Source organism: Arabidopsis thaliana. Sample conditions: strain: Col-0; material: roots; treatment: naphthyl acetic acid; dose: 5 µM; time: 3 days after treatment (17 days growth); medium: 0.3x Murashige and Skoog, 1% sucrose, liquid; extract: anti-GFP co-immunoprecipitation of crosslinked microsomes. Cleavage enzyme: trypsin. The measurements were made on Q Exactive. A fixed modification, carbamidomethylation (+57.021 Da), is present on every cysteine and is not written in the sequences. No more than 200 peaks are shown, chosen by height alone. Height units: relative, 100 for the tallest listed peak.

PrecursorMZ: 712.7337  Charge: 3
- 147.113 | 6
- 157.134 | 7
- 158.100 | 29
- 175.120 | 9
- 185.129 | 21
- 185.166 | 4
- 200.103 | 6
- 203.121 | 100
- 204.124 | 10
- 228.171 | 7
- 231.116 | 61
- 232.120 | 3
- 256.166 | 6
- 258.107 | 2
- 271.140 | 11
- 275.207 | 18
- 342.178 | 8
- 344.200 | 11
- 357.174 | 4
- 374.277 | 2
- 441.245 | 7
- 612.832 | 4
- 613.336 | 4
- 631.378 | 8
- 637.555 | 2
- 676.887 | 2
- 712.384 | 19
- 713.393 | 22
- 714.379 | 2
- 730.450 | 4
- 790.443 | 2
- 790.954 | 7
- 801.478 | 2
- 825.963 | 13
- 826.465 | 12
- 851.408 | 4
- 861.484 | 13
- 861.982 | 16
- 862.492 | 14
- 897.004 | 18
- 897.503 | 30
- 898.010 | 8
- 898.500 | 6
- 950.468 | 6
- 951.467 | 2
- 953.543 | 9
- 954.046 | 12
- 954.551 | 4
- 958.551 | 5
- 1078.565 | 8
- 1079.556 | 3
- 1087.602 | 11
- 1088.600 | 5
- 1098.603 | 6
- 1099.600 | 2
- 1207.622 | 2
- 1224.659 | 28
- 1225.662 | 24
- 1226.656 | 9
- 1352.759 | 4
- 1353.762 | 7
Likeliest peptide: MVIAAAGAVKHEEVVEQVKK
Certainty: 0.99
Mods: none; Elemental formula: C94H162N26O28S; Monoisotopic mass: 2135.1773 Da; Precursor error: +0.9 ppm; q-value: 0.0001
Explained peaks: 147.113 = y1, 275.207 = y2, 374.277 = y3, 631.378 = y5, 730.450 = y6, 958.551 = y8, 1087.602 = y9, 1224.659 = y10, 612.832 = y10++, 1352.759 = y11, 676.887 = y11++, 790.443 = y14++, 825.963 = y15++, 861.484 = y16++, 897.004 = y17++, 953.543 = y18++, 231.116 = b2, 344.200 = b3, 1207.622 = y10-NH3, 203.121 = a2, 157.134 = int IA-CO, 185.129 = int IA, 200.103 = int AAG, 228.171 = int VK, 256.166 = int IAA, 258.107 = int EQ, 271.140 = int AAAG, 357.174 = int VEQ, 204.124 = a2 13C, 232.120 = b2 13C, 613.336 = y10++ 13C, 826.465 = y15++ 13C, 861.982 = y16++ 13C, 897.503 = y17++ 13C, 898.010 = y17++ 13C2, 954.046 = y18++ 13C, 954.551 = y18++ 13C2, 1088.600 = y9 13C, 1225.662 = y10 13C, 1226.656 = y10 13C2, 1353.762 = y11 13C